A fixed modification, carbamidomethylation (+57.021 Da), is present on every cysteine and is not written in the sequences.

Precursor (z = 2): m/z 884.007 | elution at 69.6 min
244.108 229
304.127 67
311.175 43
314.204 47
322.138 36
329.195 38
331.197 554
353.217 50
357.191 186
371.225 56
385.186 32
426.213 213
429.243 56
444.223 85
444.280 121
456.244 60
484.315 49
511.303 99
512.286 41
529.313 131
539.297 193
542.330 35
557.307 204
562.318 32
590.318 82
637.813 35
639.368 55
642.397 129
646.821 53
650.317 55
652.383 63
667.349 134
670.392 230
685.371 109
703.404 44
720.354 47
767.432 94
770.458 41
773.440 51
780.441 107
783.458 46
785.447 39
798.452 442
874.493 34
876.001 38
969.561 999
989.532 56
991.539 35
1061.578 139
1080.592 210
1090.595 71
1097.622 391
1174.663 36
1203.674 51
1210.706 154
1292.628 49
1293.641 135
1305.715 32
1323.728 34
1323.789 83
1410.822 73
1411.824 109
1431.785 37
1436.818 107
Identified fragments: 331.197 y3 +PSK | 444.280 y4 +L | 773.440 y7 +DTI | 969.561 y9 +PV | 1097.622 y10 +Q | 1210.706 y11 +L | 1323.789 y12 +L | 1410.822 y13 +S | 244.108 b2 +WG | 357.191 b3 +I | 444.223 b4 +S | 557.307 b5 +L | 670.392 b6 +L | 798.452 b7 +Q | 1323.728 b12 | 1436.818 b13 +L | 1080.592 y10-17 | 426.213 b4-18 | 539.297 b5-18 | 652.383 b6-18 | 780.441 b7-18 | 1305.715 b12-18 | 329.195 a3 | 529.313 a5 | 642.397 a6 | 770.458 a7 | 639.368 internal PVDTIL | 1411.824 y13 isotope
Top candidate: WGISLLQPVDTILPSK
ID confidence: very high
Elemental formula: C83H135N19O23; Calculated monoisotopic mass: 1765.9978 Da; Explained intensity: 71%; Bonds covered: 9 of 15; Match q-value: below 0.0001; Residues whose order the peaks leave open: W1-G2, P8-V9, D10-I12, P14-K16

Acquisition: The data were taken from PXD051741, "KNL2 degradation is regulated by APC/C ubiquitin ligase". Source species: Arabidopsis thaliana. Protein digestion was performed with trypsin. The instrument in this experiment was maXis.